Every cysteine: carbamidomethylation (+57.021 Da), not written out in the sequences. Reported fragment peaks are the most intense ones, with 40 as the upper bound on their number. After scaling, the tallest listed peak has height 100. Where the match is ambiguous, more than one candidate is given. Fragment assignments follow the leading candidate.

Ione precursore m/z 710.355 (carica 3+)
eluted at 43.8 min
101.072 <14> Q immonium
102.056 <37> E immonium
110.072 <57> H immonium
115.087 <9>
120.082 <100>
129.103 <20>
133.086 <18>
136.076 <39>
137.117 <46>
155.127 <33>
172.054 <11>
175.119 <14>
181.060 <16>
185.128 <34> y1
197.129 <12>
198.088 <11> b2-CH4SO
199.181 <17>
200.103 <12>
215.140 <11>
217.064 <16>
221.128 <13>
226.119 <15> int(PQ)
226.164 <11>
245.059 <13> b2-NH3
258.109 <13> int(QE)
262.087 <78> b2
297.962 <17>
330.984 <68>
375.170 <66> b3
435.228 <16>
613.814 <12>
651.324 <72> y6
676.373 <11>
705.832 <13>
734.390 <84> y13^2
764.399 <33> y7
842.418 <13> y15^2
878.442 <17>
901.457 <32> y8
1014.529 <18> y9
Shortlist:
* M[+15.9949]NLASEPQEVLHIGSAHNR[+10.0083] - 99%
PTMs: oxidation on M1 and a heavy SILAC label on R19
Calculated mass: 2128.0359 Da
Backbone bonds with an ion: 9 of 18
Protein: PDZ and LIM domain protein 1 (PDLIM1, O00151)
Position in protein: 104-122

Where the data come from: SILAC-labeled Huh7.5 cells, biotin labeling, streptavidin pull-down of mixed light/heavy lysates, SDS-PAGE and in-gel trypsin digestion; nanoAcquity C18 60 min gradient, Q Exactive DDA top15 HCD. Recorded for this sample: organism: Homo sapiens; hepatitis C virus; strain: Huh7.5; material: cell lysate streptavidin pull-down; extract: biotinylated proteins, streptavidin enrichment, in-gel trypsin digest. Protein digestion was performed with trypsin. Acquired on Q Exactive with HCD.